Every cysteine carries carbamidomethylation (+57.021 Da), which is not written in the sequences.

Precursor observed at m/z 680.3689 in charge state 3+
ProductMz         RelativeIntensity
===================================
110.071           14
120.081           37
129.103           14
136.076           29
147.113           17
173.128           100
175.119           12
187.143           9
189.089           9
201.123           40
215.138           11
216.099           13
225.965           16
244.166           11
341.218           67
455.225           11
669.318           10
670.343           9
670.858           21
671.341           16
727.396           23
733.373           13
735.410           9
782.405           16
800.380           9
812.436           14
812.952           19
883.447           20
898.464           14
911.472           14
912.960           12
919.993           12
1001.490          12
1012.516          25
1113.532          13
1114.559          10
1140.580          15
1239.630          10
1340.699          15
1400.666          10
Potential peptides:
  SLNTGIITVQNYASHVPPK, 0.99
Modified residues: none; Molecular formula: C91H147N25O28; Calculated mass: 2038.0847 Da; Error: +0.1 ppm; Bond coverage: 12 of 18; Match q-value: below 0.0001; Measured neutral mass: 2038.085 Da
Marked peaks: 110.071 [imm. H] | 129.103 [y1-H2O] | 136.076 [imm. Y] | 147.113 [y1] | 173.128 [a2] | 187.143 [IT-CO internal] | 201.123 [b2] | 215.138 [IT internal] | 216.099 [NT internal] | 244.166 [y2] | 341.218 [y3] | 455.225 [b5-H2O] | 670.858 [y12²⁺] | 727.396 [y13²⁺] | 735.410 [y7] | 812.436 [y15²⁺] | 898.464 [y8] | 911.472 [y17-NH3²⁺] | 919.993 [y17²⁺] | 1012.516 [y9] | 1140.580 [y10] | 1239.630 [y11] | 1340.699 [y12]

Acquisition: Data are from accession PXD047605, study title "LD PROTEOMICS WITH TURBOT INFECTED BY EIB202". Sampled organism(s): Scophthalmus maximus. Sample details: material: liver lipid droplets; time: 48 hours post-injection; treatment: PBS injection (control). The digest was prepared with trypsin. For these measurements the instrument was Q Exactive HF and fragmentation was done by HCD.